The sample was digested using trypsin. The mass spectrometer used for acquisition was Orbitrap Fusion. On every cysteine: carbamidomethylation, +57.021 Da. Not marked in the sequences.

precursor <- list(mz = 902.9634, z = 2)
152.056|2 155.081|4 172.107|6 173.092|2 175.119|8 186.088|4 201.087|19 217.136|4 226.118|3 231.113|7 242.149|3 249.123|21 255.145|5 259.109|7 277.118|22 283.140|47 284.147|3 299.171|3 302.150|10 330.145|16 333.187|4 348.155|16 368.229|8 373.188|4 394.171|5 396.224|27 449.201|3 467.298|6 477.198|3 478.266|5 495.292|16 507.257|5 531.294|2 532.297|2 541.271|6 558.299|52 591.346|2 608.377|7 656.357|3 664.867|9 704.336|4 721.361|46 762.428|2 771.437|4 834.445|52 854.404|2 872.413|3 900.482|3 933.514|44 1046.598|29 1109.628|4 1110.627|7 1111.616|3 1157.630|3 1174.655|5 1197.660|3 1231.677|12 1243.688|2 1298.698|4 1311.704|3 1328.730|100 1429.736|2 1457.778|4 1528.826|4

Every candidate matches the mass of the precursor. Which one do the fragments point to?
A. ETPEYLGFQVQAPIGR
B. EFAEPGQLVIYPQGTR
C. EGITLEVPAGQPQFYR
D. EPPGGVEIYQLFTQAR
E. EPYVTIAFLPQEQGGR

Choice B (EFAEPGQLVIYPQGTR).

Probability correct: 99%
Marked peaks:
175.119: y1 +R
333.187: y3 +GT
558.299: y5 +PQ
721.361: y6 +Y
834.445: y7 +I
933.514: y8 +V
1046.598: y9 +L
1174.655: y10 +Q
1231.677: y11 +G
1328.730: y12 +P
664.867: y12 2+
1457.778: y13 +E
277.118: b2 +EF
348.155: b3 +A
477.198: b4 +E
872.413: b8
541.271: y5-NH3
704.336: y6-NH3
1157.630: y10-NH3
1311.704: y12-NH3
656.357: y12-NH3 2+
259.109: b2-H2O
330.145: b3-H2O
854.404: b8-H2O
249.123: a2
449.201: a4
155.081: int. PG
173.092: int. AE-CO
186.088: int. GQ
201.087: int. AE
226.118: int. PQ
242.149: int. QL
283.140: int. PGQ
299.171: int. GQL
396.224: int. PGQL
495.292: int. PGQLV
608.377: int. PGQLVI